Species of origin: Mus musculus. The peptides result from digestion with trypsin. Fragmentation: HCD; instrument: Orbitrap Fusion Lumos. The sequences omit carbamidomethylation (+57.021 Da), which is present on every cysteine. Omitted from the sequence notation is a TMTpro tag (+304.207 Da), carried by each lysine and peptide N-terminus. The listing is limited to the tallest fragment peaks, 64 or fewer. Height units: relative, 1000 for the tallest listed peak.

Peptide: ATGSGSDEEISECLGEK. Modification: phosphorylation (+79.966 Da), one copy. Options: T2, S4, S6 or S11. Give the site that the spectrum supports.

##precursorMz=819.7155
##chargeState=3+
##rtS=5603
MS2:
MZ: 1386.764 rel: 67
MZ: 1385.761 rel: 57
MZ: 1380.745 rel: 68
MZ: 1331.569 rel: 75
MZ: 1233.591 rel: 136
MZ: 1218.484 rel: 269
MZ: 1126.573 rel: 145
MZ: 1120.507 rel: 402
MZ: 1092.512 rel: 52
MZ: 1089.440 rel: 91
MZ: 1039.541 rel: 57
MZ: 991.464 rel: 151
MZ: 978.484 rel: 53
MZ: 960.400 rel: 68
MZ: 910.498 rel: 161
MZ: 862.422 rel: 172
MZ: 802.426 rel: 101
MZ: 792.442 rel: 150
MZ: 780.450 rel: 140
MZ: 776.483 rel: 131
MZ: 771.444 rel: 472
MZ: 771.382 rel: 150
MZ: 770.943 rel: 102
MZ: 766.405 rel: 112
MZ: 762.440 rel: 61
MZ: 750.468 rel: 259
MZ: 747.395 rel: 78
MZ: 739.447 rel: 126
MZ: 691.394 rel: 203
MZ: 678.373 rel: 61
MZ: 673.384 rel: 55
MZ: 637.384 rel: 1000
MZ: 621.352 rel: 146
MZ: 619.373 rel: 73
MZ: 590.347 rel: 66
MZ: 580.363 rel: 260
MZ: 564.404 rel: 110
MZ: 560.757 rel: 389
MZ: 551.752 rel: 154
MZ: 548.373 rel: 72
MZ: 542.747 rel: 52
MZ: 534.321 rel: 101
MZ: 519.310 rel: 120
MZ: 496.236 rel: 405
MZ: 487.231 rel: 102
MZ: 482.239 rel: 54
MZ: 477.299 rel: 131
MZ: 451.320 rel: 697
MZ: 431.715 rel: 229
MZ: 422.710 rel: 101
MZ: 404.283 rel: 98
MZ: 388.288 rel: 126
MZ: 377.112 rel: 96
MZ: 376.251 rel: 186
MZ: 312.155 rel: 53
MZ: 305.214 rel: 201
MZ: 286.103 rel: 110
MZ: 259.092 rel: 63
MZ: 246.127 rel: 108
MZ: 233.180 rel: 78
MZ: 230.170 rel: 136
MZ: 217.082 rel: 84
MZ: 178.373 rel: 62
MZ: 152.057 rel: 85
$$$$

The position is S6, as in ATGSGS(+79.97)DEEISECLGEK. Checked against b4 at 621.352 and b5 at 678.373: S6 fits, no fit for S4. The site that agrees with b2 at 477.299, b3 at 534.321 and b4 at 621.352 is S6 and not T2. Putting the modification on S6 matches b8 at 1089.440, y7 at 1126.573 and b9 at 1218.484; putting it on S11 does not.

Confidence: 99%
Peak assignments: 217.082 is int(SE); 259.092 is int(EE); 305.214 is whole tag; 376.251 is b1; 377.112 is int(SEC); 451.320 is y1; 477.299 is b2; 534.321 is b3; 580.363 is y2; 619.373 is y3-18; 621.352 is b4; 637.384 is y3; 678.373 is b5; 747.395 is b6-98; 750.468 is y4; 862.422 is b7-98; 910.498 is y5; 960.400 is b7; 991.464 is b8-98; 1039.541 is y6; 1089.440 is b8; 1120.507 is b9-98; 1126.573 is y7; 1218.484 is b9; 1233.591 is b10-98; 1331.569 is b10